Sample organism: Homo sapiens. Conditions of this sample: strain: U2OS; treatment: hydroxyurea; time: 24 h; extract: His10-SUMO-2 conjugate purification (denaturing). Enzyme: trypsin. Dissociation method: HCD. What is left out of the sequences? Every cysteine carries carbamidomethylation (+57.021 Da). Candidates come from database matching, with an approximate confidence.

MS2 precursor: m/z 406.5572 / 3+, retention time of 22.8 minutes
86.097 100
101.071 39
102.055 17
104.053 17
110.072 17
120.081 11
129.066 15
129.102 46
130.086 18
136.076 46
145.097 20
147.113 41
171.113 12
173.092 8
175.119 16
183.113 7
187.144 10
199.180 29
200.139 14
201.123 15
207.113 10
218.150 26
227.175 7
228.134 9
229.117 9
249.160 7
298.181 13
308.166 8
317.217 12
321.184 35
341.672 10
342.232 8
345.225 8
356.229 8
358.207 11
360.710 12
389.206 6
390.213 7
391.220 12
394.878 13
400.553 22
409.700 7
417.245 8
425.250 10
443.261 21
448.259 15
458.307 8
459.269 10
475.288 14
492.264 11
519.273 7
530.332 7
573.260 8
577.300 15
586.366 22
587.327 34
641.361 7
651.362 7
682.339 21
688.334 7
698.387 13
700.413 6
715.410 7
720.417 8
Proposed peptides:
1) KQVSPTEMVAK	0.99
Mass error: +1.0 ppm
Share of listed intensity explained: 38%
Bonds covered: 7 of 10
Source protein: BEN domain-containing protein 3 (BEND3, Q5T5X7)
Protein positions: 229-239
Matched peaks:
- 101.071: immonium Q
- 102.055: immonium E
- 104.053: immonium M
- 120.081: b2-H2O²⁺
- 129.102: y1-H2O
- 130.086: y1-NH3
- 147.113: y1
- 200.139: y2-H2O
- 201.123: y2-NH3
- 218.150: y2
- 317.217: y3
- 321.184: b6²⁺
- 356.229: b3
- 400.553: parent-H2O³⁺
- 425.250: b4-H2O
- 443.261: b4
- 448.259: y4
- 577.300: y5
- 641.361: b6